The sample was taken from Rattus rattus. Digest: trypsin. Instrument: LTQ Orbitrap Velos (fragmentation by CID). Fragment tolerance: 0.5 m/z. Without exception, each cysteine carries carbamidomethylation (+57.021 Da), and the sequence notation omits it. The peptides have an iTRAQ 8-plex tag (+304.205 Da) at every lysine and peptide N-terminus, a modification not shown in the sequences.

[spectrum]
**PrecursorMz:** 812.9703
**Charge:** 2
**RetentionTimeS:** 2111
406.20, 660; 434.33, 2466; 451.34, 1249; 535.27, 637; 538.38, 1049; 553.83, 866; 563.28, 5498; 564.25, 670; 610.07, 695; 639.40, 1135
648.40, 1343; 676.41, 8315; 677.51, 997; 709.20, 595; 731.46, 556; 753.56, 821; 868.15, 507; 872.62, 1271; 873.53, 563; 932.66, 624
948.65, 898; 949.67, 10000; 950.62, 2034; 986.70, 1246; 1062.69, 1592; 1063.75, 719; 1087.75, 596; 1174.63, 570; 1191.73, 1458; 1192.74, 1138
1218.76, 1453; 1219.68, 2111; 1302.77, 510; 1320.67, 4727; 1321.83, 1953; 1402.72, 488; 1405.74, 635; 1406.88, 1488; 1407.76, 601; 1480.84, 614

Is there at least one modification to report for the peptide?
No modification to report.

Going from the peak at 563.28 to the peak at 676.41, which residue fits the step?
The observed gap, 113.13, agrees with the residue mass of leucine or isoleucine (L/I), 113.08.

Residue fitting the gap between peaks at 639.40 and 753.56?
Measured gap 114.16 versus residue mass 114.04: a match to asparagine (N).

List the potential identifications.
{"EELPVNTSK": "99%"}

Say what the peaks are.
y1 +K 451.34
y2 +S 538.38
y3 +T 639.40
y4 +N 753.56
y6 +PV 949.67
y7 +L 1062.69
y8 +E 1191.73
b1 +E 434.33
b2 +E 563.28
b3 +L 676.41
b5 +PV 872.62
b6 +N 986.70
b7 +T 1087.75
b8 +S 1174.63
y6-NH3 932.66
a1 406.20
a2 535.27
a3 648.40
b2 iso1 564.25
b3 iso1 677.51
b5 iso1 873.53
y6 iso1 950.62
y7 iso1 1063.75
y8 iso1 1192.74

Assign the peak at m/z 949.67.
That's y6 at m/z 949.67, in other words the last 6 residues (PVNTSK), charge 1+.